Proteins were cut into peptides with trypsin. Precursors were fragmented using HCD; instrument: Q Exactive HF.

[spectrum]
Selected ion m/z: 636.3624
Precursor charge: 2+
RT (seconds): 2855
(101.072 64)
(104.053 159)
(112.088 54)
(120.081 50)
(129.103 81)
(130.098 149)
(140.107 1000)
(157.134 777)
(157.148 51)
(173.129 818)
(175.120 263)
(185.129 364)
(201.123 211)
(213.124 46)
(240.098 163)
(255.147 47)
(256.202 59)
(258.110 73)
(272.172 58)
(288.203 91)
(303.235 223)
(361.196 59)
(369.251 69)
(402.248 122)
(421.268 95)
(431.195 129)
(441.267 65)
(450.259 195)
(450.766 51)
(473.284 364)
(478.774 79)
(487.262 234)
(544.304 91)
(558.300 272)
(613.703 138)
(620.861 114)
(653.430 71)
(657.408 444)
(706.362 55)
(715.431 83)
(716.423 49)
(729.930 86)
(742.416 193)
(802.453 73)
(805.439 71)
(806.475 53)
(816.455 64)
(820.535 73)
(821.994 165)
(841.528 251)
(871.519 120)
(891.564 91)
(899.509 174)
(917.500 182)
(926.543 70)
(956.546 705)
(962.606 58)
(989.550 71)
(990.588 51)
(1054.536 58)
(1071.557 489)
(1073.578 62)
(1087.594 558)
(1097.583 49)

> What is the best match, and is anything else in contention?
AIMDK(+56.03)K(+56.03)ANIR, 90%

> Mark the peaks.
104.05 → Imm-M
112.09 → Imm-R-NH3
157.13 → a2
175.12 → y1
185.13 → b2
288.20 → y2
369.25 → int(K(+56.03)K(+56.03))
402.25 → y3
421.27 → y6^2
431.20 → b4
473.28 → y4
478.77 → y7^2
544.30 → y8^2
657.41 → y5
841.53 → y6
956.55 → y7
1087.59 → y8
1097.58 → b9

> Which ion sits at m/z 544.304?
m/z 544.304 is y8^2: the last 8 residues (MDKKANIR), charge 2+.

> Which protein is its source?
Elongation factor 2 (EEF2, P13639), residues 11 to 20.

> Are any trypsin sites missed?
Zero missed sites.